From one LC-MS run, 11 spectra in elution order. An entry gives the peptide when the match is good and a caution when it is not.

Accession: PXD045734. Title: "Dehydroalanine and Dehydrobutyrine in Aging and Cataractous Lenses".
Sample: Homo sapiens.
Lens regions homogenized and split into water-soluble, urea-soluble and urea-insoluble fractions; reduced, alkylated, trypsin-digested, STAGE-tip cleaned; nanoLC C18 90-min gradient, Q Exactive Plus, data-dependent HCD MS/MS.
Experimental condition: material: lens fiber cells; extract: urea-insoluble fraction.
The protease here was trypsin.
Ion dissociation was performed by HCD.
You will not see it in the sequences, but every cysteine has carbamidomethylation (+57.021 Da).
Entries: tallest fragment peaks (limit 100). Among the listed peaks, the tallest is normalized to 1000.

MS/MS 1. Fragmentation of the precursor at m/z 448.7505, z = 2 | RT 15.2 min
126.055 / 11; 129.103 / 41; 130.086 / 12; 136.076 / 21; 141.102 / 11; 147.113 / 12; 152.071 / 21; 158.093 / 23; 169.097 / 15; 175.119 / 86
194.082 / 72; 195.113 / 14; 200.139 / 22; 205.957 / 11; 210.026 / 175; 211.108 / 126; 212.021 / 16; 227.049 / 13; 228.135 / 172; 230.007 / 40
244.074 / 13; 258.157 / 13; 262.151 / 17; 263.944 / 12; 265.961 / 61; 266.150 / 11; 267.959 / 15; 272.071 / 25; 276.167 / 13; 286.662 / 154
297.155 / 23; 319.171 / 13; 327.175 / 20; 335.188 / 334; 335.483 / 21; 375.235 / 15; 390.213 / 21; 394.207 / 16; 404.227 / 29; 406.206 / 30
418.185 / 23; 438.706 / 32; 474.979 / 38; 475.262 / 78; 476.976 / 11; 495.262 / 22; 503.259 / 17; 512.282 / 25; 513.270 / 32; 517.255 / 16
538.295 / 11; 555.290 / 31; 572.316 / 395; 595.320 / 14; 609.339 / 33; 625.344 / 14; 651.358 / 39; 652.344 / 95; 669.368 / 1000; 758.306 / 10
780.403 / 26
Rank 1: VQPPAQTR
How sure: confident, 99%
Share of listed intensity explained: 74%
Fragment ions:
141.102  int. PA-CO
158.093  y1-NH3+
169.097  int. PA
175.119  y1+
195.113  int. PP
200.139  a2+
211.108  b2-NH3+
228.135  b2+
258.157  y2-H2O+
266.150  int. PPA
276.167  y2+
286.662  y5++
297.155  int. PAQ
335.188  y6++
390.213  y7-H2O++
394.207  int. QPPA
404.227  y3+
475.262  y4+
555.290  y5-NH3+
572.316  y5+
651.358  y6-H2O+
652.344  y6-NH3+
669.368  y6+
780.403  y7-NH3+

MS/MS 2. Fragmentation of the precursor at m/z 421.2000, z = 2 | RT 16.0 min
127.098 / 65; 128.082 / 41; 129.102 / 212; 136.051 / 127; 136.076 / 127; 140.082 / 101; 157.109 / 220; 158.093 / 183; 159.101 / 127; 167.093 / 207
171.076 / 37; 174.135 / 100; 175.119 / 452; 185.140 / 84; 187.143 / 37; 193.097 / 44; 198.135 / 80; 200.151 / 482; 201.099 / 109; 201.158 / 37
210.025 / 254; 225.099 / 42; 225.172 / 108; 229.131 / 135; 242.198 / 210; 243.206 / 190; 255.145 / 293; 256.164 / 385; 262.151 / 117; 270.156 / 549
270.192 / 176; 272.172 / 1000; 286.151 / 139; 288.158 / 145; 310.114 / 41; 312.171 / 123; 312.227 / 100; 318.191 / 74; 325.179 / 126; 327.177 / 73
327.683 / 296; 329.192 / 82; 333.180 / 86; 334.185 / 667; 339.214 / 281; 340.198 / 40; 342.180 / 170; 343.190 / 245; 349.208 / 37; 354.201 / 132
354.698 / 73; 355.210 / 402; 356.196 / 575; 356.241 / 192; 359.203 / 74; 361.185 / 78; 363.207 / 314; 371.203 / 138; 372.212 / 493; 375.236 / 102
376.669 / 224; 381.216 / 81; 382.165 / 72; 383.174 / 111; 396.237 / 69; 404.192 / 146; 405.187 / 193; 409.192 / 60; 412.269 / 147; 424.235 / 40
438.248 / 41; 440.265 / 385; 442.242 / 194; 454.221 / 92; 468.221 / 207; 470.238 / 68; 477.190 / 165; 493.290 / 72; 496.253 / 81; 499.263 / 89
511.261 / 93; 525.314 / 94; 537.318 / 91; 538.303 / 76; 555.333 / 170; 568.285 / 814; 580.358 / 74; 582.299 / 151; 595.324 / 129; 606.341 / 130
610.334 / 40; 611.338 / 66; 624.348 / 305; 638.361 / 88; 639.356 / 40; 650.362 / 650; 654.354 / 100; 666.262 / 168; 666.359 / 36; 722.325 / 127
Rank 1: none found

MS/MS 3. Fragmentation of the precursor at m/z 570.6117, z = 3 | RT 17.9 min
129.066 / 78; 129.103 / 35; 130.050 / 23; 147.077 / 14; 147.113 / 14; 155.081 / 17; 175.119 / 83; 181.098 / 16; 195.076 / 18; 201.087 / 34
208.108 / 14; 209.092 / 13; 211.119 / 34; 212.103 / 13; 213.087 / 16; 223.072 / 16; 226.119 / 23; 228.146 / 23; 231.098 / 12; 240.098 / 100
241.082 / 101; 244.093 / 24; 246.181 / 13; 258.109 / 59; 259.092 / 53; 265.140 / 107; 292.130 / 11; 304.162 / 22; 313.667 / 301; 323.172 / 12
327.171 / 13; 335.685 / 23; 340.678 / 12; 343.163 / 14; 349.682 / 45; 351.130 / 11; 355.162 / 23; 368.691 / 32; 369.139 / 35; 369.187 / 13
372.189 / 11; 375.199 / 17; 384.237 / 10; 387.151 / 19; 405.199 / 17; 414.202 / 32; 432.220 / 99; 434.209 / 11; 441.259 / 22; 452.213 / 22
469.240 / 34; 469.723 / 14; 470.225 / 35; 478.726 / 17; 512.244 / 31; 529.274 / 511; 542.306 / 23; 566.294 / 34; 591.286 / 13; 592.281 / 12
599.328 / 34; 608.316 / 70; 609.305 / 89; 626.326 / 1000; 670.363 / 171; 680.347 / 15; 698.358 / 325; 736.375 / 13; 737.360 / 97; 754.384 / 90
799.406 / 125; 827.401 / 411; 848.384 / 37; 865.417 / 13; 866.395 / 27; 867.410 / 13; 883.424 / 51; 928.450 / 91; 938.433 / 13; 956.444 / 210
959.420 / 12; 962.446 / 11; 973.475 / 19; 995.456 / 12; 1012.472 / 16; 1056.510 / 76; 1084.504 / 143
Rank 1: ARVGGEGAEEQPPGAER
How sure: confident, 99%
Share of listed intensity explained: 90%
Fragment ions:
129.066  int. GA
155.081  int. PG
175.119  y1+
201.087  int. AE
211.119  b2-NH3+
226.119  int. QP
228.146  b2+
231.098  int. EE-CO
240.098  int. EQ-H2O
241.082  int. EE-H2O
244.093  int. GGE
258.109  int. EQ
259.092  int. EE
265.140  y5++
304.162  y2+
313.667  y6++
323.172  int. QPP
340.678  b8-H2O++
343.163  int. VGGE
349.682  b8++
355.162  int. EQP
368.691  y7-H2O++
369.139  int. EEQ-H2O
369.187  y7-NH3++
375.199  y3+
384.237  b4+
387.151  int. EEQ
405.199  b9-H2O++
414.202  b9++
432.220  y4+
441.259  b5+
452.213  int. EQPP
469.723  b10-H2O++
478.726  b10++
512.244  y5-NH3+
529.274  y5+
591.286  b12++
608.316  y6-H2O+
609.305  b7-H2O+
626.326  y6+
670.363  a8+
680.347  b8-H2O+
698.358  b8+
736.375  y7-H2O+
737.360  y7-NH3+
754.384  y7+
799.406  a9+
827.401  b9+
865.417  y8-H2O+
866.395  y8-NH3+
883.424  y8+
928.450  a10+
938.433  b10-H2O+
956.444  b10+
1012.472  y9+
1056.510  a11+
1084.504  b11+

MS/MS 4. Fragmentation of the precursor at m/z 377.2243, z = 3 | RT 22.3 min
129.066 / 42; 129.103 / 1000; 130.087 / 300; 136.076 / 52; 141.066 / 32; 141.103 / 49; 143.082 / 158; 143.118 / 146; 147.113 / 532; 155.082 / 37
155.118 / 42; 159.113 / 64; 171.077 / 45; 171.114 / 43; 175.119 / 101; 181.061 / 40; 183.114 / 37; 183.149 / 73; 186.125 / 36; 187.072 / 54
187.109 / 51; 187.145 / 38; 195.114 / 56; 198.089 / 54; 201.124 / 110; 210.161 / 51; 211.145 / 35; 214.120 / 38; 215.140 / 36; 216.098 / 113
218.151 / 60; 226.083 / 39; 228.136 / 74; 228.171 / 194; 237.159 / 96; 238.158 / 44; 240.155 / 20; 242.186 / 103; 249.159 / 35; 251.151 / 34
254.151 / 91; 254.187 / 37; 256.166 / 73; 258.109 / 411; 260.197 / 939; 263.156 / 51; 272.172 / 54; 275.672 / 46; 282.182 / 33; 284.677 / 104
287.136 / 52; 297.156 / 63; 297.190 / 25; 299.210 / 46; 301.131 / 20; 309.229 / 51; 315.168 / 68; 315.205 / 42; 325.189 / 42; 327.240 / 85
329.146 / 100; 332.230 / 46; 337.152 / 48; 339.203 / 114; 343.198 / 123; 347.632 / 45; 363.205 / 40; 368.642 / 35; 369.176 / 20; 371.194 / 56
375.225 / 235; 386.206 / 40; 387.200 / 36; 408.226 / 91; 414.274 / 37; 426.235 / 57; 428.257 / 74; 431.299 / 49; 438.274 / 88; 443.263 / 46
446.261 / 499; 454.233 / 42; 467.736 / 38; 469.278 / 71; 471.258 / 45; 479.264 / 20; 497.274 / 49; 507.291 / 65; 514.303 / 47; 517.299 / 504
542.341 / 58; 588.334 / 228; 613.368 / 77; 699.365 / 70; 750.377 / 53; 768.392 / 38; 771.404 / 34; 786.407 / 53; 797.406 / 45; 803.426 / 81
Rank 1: VKVSQAAADLK
How sure: confident, 99%
Share of listed intensity explained: 66%
Fragment ions:
129.103  y1-H2O+
130.087  y1-NH3+
143.082  int. AA
147.113  y1+
155.118  b3-H2O++
159.113  int. VS-CO
187.072  int. AD
187.109  int. VS
198.089  int. SQ-H2O
210.161  b2-H2O+
211.145  b2-NH3+
214.120  int. AAA
216.098  int. SQ
228.171  b2+
242.186  y2-H2O+
258.109  int. AAD
260.197  y2+
263.156  b5-NH3++
287.136  int. SQA
297.156  int. VSQ-H2O
297.190  int. KVS-H2O
309.229  b3-H2O+
315.168  int. VSQ
315.205  int. KVS
327.240  b3+
329.146  int. AAAD
371.194  int. AADL
375.225  y3+
386.206  int. VSQA
414.274  b4+
443.263  int. KVSQ
446.261  y4+
517.299  y5+
588.334  y6+
613.368  b6+
699.365  y7-NH3+
786.407  y8-NH3+
803.426  y8+

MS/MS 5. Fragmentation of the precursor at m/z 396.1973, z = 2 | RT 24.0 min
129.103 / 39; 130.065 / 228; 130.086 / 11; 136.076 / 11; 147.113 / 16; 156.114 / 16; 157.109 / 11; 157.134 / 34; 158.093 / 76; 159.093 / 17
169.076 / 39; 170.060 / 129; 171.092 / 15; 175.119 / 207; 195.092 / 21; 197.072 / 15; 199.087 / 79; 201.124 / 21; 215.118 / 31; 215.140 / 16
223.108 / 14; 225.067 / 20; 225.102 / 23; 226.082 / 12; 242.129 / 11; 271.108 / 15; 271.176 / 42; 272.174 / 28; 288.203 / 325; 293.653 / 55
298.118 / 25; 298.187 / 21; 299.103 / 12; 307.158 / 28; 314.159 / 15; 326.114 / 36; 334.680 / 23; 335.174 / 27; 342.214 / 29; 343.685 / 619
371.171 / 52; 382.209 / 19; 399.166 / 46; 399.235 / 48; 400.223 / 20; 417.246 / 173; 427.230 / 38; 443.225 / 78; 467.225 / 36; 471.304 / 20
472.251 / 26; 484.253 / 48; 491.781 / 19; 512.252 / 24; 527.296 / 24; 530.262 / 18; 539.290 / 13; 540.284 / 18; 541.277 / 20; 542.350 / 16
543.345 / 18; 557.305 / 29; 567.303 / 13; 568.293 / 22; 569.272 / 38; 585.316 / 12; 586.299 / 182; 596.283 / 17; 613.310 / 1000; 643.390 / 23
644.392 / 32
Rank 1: unassigned

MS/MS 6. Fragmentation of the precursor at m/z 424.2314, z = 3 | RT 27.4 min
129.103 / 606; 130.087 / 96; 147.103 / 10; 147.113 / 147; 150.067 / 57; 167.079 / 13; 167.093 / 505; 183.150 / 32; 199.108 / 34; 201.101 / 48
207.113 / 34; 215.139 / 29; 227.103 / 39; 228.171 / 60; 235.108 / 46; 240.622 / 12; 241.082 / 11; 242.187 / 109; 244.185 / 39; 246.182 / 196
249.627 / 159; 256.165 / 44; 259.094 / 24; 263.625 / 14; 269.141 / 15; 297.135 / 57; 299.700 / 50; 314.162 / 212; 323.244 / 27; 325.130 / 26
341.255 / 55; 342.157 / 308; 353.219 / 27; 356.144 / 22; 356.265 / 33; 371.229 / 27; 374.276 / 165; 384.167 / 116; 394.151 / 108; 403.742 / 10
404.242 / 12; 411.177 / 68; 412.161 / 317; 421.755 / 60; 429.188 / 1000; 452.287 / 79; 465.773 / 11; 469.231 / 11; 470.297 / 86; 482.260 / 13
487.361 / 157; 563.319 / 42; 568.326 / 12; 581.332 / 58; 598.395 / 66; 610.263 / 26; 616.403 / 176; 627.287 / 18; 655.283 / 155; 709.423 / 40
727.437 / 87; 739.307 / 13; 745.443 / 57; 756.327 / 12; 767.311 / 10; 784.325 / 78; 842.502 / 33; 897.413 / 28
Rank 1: not identified

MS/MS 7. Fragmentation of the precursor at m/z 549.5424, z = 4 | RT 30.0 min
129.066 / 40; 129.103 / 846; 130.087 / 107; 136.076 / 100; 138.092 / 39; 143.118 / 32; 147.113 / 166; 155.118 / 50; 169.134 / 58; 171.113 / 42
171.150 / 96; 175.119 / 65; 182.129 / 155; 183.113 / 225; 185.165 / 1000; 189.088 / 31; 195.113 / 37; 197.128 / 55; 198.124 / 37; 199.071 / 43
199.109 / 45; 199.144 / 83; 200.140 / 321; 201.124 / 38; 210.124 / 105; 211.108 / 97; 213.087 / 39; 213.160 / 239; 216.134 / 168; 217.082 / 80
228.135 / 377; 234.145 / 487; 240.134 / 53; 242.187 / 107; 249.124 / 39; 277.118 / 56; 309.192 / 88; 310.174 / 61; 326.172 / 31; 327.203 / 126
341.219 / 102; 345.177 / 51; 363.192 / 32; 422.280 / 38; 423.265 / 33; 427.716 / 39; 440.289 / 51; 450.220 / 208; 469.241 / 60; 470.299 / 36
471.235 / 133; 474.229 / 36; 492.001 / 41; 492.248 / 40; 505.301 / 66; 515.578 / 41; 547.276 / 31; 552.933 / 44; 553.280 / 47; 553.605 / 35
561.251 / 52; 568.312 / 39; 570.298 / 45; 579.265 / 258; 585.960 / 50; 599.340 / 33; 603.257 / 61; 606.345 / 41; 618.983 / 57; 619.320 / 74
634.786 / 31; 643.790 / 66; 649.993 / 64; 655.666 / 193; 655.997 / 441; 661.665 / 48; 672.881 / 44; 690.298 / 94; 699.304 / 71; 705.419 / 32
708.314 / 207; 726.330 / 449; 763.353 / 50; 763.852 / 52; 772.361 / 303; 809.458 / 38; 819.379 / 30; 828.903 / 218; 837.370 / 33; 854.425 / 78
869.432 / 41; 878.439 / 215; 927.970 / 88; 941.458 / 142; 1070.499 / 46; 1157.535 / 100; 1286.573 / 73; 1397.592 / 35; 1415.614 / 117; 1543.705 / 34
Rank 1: LVQVVLKEESESKFESESK
How sure: confident, 99%
Share of listed intensity explained: 73%
Fragment ions:
129.103  y1-H2O+
130.087  y1-NH3+
147.113  y1+
171.150  int. VV-CO
185.165  a2+
189.088  int. ES-CO
199.071  int. ES-H2O
199.144  int. VV
200.140  int. VQ-CO
213.160  b2+
216.134  y2-H2O+
217.082  int. ES
228.135  int. VQ
234.145  y2+
242.187  int. LK
249.124  int. FE-CO
277.118  int. FE
327.203  int. VQV
341.219  b3+
345.177  y3-H2O+
363.192  y3+
422.280  b4-H2O+
423.265  b4-NH3+
427.716  y7++
440.289  b4+
450.220  y4+
470.299  int. VLKE
471.235  y8++
492.248  int. ESKF
552.933  y14+++
561.251  y5-H2O+
579.265  y5+
585.960  y15+++
618.983  y16+++
619.320  y16+++ M+1
634.786  y11-H2O++
643.790  y11++
661.665  y17+++
699.304  y12-H2O++
708.314  y12++
726.330  y6+
763.353  y13-H2O++
763.852  y13-NH3++
772.361  y13++
828.903  y14++
854.425  y7+
869.432  y15-H2O++
878.439  y15++
927.970  y16++
941.458  y8+
1070.499  y9+
1157.535  y10+
1286.573  y11+
1415.614  y12+
1543.705  y13+

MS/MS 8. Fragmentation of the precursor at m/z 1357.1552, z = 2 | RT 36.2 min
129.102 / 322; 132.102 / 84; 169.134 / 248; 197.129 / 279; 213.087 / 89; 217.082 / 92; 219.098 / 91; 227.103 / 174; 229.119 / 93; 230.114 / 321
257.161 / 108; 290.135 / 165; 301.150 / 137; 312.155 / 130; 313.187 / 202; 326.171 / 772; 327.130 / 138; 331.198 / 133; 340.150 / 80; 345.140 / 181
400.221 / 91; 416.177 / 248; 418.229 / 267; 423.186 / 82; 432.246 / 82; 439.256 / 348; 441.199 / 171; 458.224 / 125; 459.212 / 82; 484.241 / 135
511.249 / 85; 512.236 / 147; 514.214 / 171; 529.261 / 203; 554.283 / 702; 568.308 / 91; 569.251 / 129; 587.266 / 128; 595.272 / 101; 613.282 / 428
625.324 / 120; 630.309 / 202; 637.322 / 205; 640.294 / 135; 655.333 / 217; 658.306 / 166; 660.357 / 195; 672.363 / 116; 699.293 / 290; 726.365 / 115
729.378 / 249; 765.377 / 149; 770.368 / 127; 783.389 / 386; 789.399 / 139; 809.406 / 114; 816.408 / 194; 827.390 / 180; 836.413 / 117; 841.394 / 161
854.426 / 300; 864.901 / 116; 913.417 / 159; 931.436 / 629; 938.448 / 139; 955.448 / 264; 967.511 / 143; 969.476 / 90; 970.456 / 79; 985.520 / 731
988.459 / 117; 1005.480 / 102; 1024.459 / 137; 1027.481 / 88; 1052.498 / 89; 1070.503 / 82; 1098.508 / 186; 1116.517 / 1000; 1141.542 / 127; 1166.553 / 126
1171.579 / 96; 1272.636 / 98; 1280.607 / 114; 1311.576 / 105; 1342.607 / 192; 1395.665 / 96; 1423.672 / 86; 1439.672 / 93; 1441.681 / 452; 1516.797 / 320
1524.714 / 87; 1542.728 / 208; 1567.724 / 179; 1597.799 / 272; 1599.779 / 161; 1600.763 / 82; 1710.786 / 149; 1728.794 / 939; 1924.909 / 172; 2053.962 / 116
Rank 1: unidentified

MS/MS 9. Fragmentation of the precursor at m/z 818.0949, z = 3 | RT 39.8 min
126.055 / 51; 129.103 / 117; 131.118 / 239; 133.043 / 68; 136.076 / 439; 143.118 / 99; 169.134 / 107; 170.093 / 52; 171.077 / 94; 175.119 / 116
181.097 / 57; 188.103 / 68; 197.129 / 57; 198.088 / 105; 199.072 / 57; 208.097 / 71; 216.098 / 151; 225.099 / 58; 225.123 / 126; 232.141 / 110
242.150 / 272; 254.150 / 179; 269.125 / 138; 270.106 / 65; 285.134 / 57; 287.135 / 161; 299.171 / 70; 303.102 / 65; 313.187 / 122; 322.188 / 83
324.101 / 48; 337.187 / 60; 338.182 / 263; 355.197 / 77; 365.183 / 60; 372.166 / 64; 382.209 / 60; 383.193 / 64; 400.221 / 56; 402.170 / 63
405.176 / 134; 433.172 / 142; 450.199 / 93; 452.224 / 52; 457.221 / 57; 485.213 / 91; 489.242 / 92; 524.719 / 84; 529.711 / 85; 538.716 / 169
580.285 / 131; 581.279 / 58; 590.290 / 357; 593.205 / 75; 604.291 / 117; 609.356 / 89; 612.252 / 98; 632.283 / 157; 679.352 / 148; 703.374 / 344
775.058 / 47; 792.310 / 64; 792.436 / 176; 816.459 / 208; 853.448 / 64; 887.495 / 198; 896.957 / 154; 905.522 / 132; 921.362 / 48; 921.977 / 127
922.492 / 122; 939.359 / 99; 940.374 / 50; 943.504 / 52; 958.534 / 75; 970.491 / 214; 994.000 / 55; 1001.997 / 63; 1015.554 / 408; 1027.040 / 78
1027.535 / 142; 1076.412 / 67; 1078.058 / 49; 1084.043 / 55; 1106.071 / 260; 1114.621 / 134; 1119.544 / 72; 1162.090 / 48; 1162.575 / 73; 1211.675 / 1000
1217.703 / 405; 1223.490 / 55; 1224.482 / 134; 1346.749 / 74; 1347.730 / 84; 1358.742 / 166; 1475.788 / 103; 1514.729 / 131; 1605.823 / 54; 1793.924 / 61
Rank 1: LQGTLFSTEEEPSKLLVQNYR
How sure: confident, 99%
Share of listed intensity explained: 33%
Fragment ions:
136.076  imm Y
175.119  y1+
225.123  b2-NH3+
242.150  b2+
269.125  int. QGT-H2O
287.135  int. QGT
299.171  b3+
313.187  int. PSK
338.182  y2+
382.209  b4-H2O+
383.193  b4-NH3+
400.221  b4+
452.224  y3+
580.285  y4+
609.356  y10++
679.352  y5+
792.436  y6+
853.448  y14++
896.957  y15++
905.522  y7+
970.491  y16++
1027.040  y17++
1027.535  y17++ M+1
1106.071  y19++
1217.703  y10+
1346.749  y11+
1475.788  y12+

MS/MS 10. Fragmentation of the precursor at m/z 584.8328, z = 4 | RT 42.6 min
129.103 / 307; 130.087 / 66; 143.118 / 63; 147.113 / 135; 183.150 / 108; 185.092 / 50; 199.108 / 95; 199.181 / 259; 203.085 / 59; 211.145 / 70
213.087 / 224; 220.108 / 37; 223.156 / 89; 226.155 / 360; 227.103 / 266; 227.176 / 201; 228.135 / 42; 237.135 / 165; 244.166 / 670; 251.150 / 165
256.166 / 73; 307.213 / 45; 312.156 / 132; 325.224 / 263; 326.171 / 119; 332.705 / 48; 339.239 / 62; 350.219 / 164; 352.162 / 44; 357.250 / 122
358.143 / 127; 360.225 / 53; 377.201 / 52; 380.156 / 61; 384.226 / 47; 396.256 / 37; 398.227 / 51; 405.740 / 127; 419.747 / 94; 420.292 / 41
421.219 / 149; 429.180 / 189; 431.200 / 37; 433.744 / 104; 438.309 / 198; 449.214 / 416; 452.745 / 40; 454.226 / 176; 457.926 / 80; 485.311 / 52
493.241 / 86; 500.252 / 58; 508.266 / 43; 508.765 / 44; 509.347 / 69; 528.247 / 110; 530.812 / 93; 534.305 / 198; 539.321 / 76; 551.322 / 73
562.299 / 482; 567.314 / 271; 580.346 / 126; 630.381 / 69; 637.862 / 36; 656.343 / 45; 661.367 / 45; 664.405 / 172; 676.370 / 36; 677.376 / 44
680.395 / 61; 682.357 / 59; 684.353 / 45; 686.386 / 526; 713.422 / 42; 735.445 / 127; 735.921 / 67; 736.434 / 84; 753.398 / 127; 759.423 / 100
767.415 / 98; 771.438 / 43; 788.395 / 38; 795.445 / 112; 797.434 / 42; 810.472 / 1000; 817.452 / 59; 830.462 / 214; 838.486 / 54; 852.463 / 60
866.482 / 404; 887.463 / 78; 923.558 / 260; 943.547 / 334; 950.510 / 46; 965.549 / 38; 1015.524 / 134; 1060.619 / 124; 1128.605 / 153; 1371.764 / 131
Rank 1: LPKVPEMAVPDVHLPEVQLPK
How sure: confident, 99%
Share of listed intensity explained: 61%
Fragment ions:
129.103  y1-H2O+
130.087  y1-NH3+
147.113  y1+
183.150  a2+
211.145  b2+
226.155  y2-H2O+
244.166  y2+
312.156  int. VPD
325.224  int. PKV
326.171  int. VPE
332.705  b6++
339.239  b3+
350.219  int. VHL
352.162  int. DVH
357.250  y3+
358.143  int. PEM
398.227  b7++
405.740  y7++
429.180  int. PEMA
433.744  b8++
438.309  b4+
449.214  int. PDVH
457.926  y12+++
485.311  y4+
528.247  int. PEMAV
530.812  y9++
551.322  int. PKVPE
562.299  int. PDVHL
567.314  int. PEVQL
580.346  y10++
637.862  y11++
664.405  b6+
677.376  y12-H2O++
682.357  int. PKVPEM
686.386  y12++
713.422  y6+
735.921  y13++
771.438  y14++
795.445  b7+
810.472  y7+
838.486  a8+
866.482  b8+
923.558  y8+
965.549  b9+
1060.619  y9+
1371.764  y12+
Apparently also in the isolation window: ILLAELEQLK, 2+, precursor 585.36. Ions: b2+ 227.176, y5+ 630.381, y6+ 759.423, y7+ 830.462, y8+ 943.547

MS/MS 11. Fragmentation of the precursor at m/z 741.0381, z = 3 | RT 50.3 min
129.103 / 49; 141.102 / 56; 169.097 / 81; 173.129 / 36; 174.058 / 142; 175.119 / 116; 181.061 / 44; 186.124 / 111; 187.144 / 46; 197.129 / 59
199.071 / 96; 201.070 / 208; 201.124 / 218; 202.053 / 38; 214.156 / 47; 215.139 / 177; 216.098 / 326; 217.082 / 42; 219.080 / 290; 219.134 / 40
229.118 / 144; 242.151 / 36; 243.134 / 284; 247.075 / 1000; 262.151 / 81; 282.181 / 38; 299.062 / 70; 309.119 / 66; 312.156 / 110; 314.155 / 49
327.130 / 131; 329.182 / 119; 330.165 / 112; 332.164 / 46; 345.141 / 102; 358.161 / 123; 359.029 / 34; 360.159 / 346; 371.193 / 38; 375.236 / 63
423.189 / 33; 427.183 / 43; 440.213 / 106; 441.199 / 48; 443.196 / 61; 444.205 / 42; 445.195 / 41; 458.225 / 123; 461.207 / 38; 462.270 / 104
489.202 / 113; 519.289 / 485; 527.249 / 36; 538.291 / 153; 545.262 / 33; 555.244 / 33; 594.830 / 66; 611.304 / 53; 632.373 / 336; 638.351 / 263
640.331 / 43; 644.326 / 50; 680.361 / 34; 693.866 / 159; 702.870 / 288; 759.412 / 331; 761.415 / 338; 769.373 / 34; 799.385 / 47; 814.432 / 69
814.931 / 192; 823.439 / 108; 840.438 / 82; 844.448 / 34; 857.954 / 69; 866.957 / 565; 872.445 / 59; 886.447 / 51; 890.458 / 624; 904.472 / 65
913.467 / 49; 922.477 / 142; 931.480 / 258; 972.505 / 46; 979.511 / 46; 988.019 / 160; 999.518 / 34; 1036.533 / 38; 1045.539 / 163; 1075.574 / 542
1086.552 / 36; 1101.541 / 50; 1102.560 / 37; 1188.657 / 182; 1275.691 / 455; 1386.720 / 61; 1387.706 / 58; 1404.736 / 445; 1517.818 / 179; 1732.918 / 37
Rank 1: no peptide assigned